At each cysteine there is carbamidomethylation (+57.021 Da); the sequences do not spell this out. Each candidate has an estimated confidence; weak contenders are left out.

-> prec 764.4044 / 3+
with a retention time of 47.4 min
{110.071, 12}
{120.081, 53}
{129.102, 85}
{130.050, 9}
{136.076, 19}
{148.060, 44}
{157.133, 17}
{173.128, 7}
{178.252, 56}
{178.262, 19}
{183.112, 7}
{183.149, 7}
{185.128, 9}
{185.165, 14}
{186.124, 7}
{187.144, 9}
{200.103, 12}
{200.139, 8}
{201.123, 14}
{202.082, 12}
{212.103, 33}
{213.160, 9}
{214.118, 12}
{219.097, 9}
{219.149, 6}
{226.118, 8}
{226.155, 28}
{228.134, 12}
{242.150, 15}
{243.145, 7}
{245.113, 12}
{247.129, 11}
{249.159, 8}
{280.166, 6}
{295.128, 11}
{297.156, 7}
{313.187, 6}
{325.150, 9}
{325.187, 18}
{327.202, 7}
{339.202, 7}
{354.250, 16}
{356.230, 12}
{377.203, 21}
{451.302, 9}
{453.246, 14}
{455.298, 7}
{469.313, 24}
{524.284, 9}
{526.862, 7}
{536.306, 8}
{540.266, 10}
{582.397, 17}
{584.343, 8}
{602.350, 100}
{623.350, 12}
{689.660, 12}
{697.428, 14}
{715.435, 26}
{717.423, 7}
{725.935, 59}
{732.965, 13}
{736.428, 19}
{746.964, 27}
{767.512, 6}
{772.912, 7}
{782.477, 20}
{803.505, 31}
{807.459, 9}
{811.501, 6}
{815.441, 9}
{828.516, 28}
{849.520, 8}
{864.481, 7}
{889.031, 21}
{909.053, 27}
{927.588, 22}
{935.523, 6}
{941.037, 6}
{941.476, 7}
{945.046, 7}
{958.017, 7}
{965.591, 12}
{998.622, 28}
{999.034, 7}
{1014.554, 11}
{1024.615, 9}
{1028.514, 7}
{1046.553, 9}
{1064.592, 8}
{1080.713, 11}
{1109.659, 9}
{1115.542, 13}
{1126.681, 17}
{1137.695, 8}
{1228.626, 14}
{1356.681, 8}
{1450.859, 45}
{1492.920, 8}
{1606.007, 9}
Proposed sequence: TGENIRQAASSLQQASLKLFE - 99%
Formula: C98H163N29O34
Backbone bonds with an ion: 10 of 20
Protein: Stress-70 protein, mitochondrial (HSPA9, P38646)
Taxon: Homo sapiens
Residues whose order the peaks leave open: T1-A9, S16-L17, K18-L19
Peak labels:
immonium F	120.08
y1-H2O	130.05
y1	148.06
y2	295.13
y4	536.31
y11-H2O 2+	623.35
y6	736.43
y7	807.46
y8	935.52
b9	941.48
b19 2+	999.03
b10	1028.51
y9-NH3	1046.55
b11	1115.54
b12	1228.63
b13	1356.68

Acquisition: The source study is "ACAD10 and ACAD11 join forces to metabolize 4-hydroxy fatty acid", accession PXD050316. Source organism: Homo sapiens. Sample conditions: material: cell lysate affinity pull-down; extract: anti-HA pull-down. Protease used: Glu-C. Instrument = Orbitrap Fusion Lumos; fragmentation = HCD.